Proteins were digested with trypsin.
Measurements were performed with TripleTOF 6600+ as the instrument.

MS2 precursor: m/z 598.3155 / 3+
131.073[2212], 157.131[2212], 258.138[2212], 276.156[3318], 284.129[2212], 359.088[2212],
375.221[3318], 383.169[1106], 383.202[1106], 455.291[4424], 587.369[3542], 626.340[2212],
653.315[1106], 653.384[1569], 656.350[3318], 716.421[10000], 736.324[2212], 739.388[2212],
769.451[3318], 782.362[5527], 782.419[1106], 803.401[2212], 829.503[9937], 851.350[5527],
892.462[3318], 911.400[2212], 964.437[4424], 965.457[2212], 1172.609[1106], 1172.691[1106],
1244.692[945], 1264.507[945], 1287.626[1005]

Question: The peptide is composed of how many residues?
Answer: Its length is 16 residues.

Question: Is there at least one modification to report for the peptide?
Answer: None to report.

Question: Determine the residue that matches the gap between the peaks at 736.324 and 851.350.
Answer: Delta = 115.026; match: aspartate (D) (residue mass 115.027).

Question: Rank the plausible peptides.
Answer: HSIDPADDLLEVLVEK, very strong, 99%

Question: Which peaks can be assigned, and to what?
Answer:
  276.16 y2
  375.22 y3
  587.37 y5
  653.32 b12++
  716.42 y6
  736.32 b7
  829.50 y7
  851.35 b8
  964.44 b9
  1287.63 b12-H2O

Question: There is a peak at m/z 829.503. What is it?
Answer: Ion y7 is the peak at m/z 829.503: the last 7 residues (LEVLVEK), charge 1+.

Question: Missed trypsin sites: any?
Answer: Zero missed sites.